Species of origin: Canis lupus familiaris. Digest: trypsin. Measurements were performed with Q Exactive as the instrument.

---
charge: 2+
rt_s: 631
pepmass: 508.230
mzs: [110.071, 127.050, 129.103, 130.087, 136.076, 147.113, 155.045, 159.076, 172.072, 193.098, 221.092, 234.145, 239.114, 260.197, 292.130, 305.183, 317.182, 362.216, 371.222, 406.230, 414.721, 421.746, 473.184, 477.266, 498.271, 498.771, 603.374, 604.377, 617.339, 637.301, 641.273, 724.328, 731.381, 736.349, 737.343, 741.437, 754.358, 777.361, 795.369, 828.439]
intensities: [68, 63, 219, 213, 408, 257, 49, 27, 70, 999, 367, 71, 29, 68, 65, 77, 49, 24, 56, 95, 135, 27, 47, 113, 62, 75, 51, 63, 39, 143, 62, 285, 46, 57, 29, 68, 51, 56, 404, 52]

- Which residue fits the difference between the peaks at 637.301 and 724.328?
  The distance between the peaks is 87.027, which fits the residue mass of serine (S), 87.032.

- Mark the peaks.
  147.113 -> y1+ +K | 234.145 -> y2+ +S | 305.183 -> y3+ +A | 406.230 -> y4+ +T | 477.266 -> y5+ +A | 637.301 -> y6+ +C[Carbamidomethyl] | 724.328 -> y7+ +S | 795.369 -> y8+ +A | 221.092 -> b2+ +GY | 292.130 -> b3+ +A | 129.103 -> y1-H2O+ | 130.087 -> y1-NH3+ | 777.361 -> y8-H2O+ | 193.098 -> a2+ | 159.076 -> int. AS | 136.076 -> imm. Y

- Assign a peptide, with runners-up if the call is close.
  GYASC[Carbamidomethyl]ATASK
Reliability: 99%

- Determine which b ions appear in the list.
  b2 and b3.

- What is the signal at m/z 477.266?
  That peak, m/z 477.266, is y5+: the last 5 residues (ATASK), charge 1+.

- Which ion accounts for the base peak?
  You are looking at a2+ at m/z 193.098, which corresponds to the first 2 residues (GY), charge 1+, minus CO.